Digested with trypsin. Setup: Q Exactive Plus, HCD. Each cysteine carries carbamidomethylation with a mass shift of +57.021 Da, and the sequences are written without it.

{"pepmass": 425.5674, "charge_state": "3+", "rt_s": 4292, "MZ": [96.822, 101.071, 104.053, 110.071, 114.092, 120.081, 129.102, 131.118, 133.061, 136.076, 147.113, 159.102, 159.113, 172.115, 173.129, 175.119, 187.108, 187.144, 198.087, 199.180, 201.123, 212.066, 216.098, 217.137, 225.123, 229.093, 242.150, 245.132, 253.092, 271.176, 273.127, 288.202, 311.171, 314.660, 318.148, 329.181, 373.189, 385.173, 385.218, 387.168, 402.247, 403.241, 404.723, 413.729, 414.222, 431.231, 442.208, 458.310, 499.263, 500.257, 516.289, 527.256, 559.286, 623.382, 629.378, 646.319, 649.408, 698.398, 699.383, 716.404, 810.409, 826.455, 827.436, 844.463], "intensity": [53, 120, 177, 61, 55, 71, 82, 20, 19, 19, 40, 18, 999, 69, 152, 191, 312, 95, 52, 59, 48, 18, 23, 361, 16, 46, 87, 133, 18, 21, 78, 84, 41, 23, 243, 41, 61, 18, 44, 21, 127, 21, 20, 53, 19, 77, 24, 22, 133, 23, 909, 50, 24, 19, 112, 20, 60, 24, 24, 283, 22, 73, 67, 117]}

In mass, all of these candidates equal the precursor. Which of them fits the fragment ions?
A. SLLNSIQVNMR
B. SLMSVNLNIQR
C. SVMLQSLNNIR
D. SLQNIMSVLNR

The answer is C.

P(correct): 0.99
Ions assigned:
m/z 101.071: Imm-Q
m/z 104.053: Imm-M
m/z 159.113: a2
m/z 173.129: int SL-CO
m/z 175.119: y1
m/z 187.108: b2
m/z 198.087: int QS-H2O
m/z 201.123: int SL
m/z 216.098: int QS
m/z 217.137: int ML-CO
m/z 229.093: int NN
m/z 242.150: int LQ
m/z 245.132: int ML
m/z 271.176: y2-NH3
m/z 288.202: y2
m/z 311.171: int LQS-H2O
m/z 318.148: b3
m/z 329.181: int LQS
m/z 373.189: int MLQ
m/z 385.218: y3-NH3
m/z 402.247: y3
m/z 413.729: y7-H2O^2
m/z 414.222: y7-NH3^2
m/z 431.231: b4
m/z 499.263: y4-NH3
m/z 516.289: y4
m/z 559.286: b5
m/z 629.378: y5
m/z 646.319: b6
m/z 698.398: y6-H2O
m/z 699.383: y6-NH3
m/z 716.404: y6
m/z 826.455: y7-H2O
m/z 827.436: y7-NH3
m/z 844.463: y7